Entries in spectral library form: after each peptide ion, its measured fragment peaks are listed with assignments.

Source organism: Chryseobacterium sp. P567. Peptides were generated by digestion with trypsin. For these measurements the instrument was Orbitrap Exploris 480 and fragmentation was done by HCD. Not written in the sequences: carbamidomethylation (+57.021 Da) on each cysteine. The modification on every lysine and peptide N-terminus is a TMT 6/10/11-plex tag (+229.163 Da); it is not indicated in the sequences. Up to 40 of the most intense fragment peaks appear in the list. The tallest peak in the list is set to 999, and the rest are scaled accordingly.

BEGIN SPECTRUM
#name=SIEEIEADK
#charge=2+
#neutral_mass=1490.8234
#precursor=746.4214
M/Z                  RelativeIntensity    Annotation
==============================================================
148.302              41
175.156              54
176.160              80
188.159              83
202.077              186
230.170              916                  cleaved tag
289.207              98                   a1
317.202              398                  b1
376.275              931                  y1
402.291              134                  a2
430.286              255                  b2
491.302              149                  y2
531.332              78                   a3
559.328              353                  b3
562.339              299                  y3
660.376              129                  a4
667.855              31
673.375              33                   y4-H2O
688.371              601                  b4
691.382              326                  y4
737.413              222                  prec-H2O^2
773.457              69                   a5
801.454              299                  b5
804.465              239                  y5
901.530              37
902.503              54                   a6
915.496              33                   y6-H2O
930.496              361                  b6
933.507              229                  y6
1001.533             154                  b7
1044.541             35                   y7-H2O
1062.551             262                  y7
1116.561             527                  b8
1134.571             133
1175.634             155                  y8
1262.666             202
1315.699             38
1316.688             137
1333.703             386
1334.705             999
END SPECTRUM
Confidence: 0.99

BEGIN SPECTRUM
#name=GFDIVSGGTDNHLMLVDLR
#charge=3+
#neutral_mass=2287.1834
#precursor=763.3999
M/Z                  RelativeIntensity    Annotation
==============================================================
110.071              564                  Imm-H
175.119              168                  y1
202.077              82
230.170              208                  cleaved tag
271.177              49                   y2-NH3
288.203              999                  y2
331.218              93
358.210              116
359.213              282
376.276              174
403.230              49                   y3
549.287              412                  b3
601.440              61
602.443              140
615.383              117                  y5
662.371              288                  b4
692.839              120
701.352              148
715.349              209                  b12^2
717.471              54
746.422              362                  y6
761.439              216                  b5
771.890              116                  b13^2
788.508              63
837.409              58                   b14^2
848.471              85                   b6
859.505              286                  y7
905.494              50                   b7
926.496              50
927.497              136
962.515              50                   b8
996.563              67                   y8
1153.666             53
1169.727             101
1170.729             275
1178.589             138                  b10
1292.632             241                  b11
1370.810             69
1371.812             117
1527.759             50                   y14
END SPECTRUM
Confidence: 0.99

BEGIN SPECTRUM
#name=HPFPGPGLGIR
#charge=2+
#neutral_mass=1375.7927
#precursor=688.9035
M/Z                  RelativeIntensity    Annotation
==============================================================
110.071              23                   Imm-H
112.288              48
173.149              60
175.119              67                   y1
175.156              54
188.159              27
202.077              44
217.133              21
230.170              506                  cleaved tag
309.156              18                   internal PGPG
339.234              236                  a1
367.229              440                  b1
383.733              19                   y8^2
394.245              17
422.240              21                   internal PGPGL
460.252              26                   b7^2
464.281              18                   b2
545.305              19                   b9^2
564.350              15
583.354              34                   a3
592.344              20
595.356              17                   y6-NH3
611.350              90                   b3
612.388              21                   y6
669.404              17                   y7
706.424              32
749.430              69                   y8-NH3
765.424              19                   b5
766.456              165                  y8
913.524              51                   y9
992.563              17
993.551              42                   y10-NH3
1010.577             999                  y10
1089.604             18                   b9
1147.636             84
1202.665             18
1218.671             49
1219.673             107
1221.682             76
1222.680             81
END SPECTRUM
Confidence: 0.99